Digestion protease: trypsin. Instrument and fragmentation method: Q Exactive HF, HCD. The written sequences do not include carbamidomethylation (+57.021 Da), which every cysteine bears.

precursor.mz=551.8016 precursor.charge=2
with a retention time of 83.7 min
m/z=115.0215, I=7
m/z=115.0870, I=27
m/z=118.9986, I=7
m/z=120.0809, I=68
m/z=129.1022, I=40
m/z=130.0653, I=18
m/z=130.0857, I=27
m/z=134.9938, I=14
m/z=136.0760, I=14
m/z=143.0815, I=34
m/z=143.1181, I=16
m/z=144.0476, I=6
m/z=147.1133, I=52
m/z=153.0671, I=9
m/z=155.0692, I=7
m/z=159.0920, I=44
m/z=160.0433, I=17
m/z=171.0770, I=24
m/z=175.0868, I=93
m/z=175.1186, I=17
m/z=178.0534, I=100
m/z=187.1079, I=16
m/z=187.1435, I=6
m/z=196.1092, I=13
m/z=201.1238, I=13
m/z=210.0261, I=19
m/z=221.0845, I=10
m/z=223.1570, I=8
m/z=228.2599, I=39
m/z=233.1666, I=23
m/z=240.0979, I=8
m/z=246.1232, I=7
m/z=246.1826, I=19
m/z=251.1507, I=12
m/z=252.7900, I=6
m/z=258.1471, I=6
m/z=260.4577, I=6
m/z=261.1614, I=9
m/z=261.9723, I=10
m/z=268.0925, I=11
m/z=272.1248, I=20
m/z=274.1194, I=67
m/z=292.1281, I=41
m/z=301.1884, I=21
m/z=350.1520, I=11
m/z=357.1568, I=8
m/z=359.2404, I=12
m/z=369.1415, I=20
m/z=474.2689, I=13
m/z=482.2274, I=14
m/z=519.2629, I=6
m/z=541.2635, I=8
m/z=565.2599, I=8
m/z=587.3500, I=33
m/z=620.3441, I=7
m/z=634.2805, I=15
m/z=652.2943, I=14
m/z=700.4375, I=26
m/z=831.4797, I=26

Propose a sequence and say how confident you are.
AAEMLIDAIR (very high, 99%)

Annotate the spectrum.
[(115.0870, "a2"), (143.0815, "b2"), (175.1186, "y1"), (272.1248, "b3"), (359.2404, "y3"), (474.2689, "y4"), (587.3500, "y5"), (700.4375, "y6"), (831.4797, "y7")]

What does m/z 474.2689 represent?
That peak, m/z 474.2689, is y4: the last 4 residues (DAIR), charge 1+.

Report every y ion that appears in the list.
y1, y3, y4, y5, y6 and y7.